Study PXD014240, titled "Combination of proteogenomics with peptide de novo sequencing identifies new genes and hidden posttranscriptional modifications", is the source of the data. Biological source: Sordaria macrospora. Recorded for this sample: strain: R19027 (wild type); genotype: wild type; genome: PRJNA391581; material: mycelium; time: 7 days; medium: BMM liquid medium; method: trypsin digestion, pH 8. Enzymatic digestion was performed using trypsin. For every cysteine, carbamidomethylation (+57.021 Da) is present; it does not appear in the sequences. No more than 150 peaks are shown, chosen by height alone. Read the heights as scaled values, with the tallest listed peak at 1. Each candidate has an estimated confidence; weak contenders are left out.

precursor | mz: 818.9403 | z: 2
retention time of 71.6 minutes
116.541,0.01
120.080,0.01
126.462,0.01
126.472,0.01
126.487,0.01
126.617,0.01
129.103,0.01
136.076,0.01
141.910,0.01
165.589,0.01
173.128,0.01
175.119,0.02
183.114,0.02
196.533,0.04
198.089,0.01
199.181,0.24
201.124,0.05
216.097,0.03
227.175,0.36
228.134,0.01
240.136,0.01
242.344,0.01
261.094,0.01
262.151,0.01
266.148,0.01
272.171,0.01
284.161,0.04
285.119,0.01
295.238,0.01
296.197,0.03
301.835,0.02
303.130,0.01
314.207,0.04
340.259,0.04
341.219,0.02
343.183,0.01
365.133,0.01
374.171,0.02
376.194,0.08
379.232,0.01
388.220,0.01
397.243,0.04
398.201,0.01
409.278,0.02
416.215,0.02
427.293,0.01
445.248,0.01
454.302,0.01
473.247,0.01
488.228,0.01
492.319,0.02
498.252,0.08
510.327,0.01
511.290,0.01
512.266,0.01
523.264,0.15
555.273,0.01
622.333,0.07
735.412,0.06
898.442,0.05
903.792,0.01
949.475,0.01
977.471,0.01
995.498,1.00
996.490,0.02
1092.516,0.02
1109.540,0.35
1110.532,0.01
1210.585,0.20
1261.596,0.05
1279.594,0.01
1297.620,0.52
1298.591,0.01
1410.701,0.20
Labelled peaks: immonium F (120.08), internal-IS-CO (173.13), y1 (175.12), internal-IS-H2O (183.11), internal-TN-H2O (198.09), a2 (199.18), internal-IS (201.12), internal-TN (216.10), b2 (227.18), y2 (262.15), internal-STN-H2O (285.12), internal-LIS-H2O (296.20), internal-STN (303.13), internal-LIS (314.21), b3 (340.26), internal-PM[Dioxidation]L (374.17), y4 (376.19), b4-H2O (409.28), internal-ISTN (416.22), b4 (427.29), y9++ (498.25), b5-H2O (510.33), y5 (523.26), y10++ (555.27), y6 (622.33), y7 (735.41), y8 (898.44), y9 (995.50), y10-NH3 (1092.52), y10 (1109.54), y11 (1210.59), y12 (1297.62), y13 (1410.70)
ID: ILISTNPM[Dioxidation]LVFGGSR (highly likely)
Mods: dioxidation on M8
Theoretical neutral mass: 1635.8654 Da
Mass error: +0.4 ppm
Taxon: Sordaria macrospora
Observed mass: 1635.866 Da